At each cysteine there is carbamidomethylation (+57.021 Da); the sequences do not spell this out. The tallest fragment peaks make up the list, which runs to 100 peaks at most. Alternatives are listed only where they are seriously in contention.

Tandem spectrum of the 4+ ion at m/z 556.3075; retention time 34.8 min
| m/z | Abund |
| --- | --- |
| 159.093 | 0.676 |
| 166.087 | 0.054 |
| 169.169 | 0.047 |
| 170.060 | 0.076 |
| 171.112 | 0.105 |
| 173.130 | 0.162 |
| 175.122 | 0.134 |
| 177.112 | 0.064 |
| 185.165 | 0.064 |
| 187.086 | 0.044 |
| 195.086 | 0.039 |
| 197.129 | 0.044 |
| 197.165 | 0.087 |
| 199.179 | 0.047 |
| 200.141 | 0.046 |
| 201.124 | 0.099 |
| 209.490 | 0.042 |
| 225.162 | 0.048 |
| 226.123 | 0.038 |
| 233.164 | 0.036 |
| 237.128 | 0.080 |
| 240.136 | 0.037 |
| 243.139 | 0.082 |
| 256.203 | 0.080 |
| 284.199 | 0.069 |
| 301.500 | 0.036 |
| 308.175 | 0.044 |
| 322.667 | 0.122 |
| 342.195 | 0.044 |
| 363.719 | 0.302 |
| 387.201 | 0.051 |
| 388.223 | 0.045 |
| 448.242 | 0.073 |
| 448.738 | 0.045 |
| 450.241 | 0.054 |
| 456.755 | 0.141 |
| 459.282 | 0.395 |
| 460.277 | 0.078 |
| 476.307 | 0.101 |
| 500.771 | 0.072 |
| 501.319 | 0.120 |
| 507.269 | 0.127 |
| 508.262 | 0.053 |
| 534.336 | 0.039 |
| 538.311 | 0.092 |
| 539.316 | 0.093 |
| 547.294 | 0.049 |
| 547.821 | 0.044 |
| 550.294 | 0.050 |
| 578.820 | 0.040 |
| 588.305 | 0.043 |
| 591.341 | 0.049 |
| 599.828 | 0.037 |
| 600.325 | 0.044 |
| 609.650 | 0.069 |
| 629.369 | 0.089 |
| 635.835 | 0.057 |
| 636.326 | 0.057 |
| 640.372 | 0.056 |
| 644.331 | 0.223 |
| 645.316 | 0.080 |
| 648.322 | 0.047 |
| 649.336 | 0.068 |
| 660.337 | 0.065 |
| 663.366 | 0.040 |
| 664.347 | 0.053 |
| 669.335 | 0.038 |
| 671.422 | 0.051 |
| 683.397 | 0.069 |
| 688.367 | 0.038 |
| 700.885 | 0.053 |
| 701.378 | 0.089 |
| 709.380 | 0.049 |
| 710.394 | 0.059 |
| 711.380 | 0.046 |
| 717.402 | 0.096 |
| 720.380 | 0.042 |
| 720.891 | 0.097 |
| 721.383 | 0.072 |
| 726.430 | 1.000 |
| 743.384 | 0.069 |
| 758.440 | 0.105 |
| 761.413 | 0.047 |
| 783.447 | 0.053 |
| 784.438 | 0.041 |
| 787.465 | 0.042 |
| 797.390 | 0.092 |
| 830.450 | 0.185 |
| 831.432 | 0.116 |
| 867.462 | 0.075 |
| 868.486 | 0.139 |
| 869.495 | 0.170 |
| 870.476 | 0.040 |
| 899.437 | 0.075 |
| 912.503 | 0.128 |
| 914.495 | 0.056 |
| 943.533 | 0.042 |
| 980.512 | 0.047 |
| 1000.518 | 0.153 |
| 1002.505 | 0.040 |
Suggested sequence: VALIHGITM[+15.9949]GGGVGLSVHGQFR
Estimated confidence: confident, 99%
PTMs: oxidation on M9 | Monoisotopic mass: 2221.1790 Da | Backbone bonds with an ion: 12 of 21 | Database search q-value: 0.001 | Stretches of unproven order: V1-A2, I4-H5, G6-M9, G14-S16, Q20-F21
Ion assignments: 644.331 (y5+) | 1000.518 (y9+) | 175.122 (y1+) | 507.269 (y4+) | 322.667 (y5++) | 171.112 (b2+) | 256.203 (a3+) | 500.771 (y9++) | 284.199 (b3+) | 743.384 (y6+) | 635.835 (y13++) | 450.241 (y3+) | 550.294 (y10++) | 578.820 (y11++) | 534.336 (b5+)

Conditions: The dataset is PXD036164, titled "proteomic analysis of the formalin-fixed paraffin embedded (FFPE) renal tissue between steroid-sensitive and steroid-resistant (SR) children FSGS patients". Origin (species): Homo sapiens. Conditions of this sample: material: kidney biopsy, formalin-fixed paraffin-embedded; clinical group: focal segmental glomerulosclerosis (children). Protease: trypsin. Precursors were fragmented using HCD; instrument: Q Exactive HF.